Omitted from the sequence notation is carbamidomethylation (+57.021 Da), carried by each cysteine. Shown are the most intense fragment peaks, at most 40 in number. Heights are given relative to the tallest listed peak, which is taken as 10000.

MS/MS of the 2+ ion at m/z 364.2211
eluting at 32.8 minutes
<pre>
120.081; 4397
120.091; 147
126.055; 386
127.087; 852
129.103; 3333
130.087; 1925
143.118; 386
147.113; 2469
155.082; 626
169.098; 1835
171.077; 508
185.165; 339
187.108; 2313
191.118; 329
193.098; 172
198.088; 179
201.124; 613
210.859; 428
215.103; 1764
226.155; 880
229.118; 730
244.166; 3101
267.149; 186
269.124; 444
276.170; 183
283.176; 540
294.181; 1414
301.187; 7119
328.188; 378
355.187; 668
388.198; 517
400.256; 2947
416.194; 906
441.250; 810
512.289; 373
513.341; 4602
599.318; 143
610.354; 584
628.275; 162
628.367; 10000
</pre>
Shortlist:
  VDLVGPK, near certain, 99%
PTMs: none
Chemical formula: C33H58N8O10
Precursor error: +0.1 ppm
Bond coverage: 6 of 6
Annotated peaks:
127.087 → internal GP-CO
129.103 → y1-H2O+
130.087 → y1-NH3+
147.113 → y1+
155.082 → internal GP
187.108 → a2+
201.124 → internal DL-CO
215.103 → b2+
226.155 → y2-H2O+
229.118 → internal DL
244.166 → y2+
283.176 → y3-H2O+
301.187 → y3+
328.188 → b3+
400.256 → y4+
513.341 → y5+
610.354 → y6-H2O+
628.367 → y6+

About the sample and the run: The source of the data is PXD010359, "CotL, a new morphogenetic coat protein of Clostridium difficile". The sample comes from Clostridioides difficile 630. The digesting enzyme was trypsin. The instrument was Q Exactive HF, and the fragmentation method was HCD.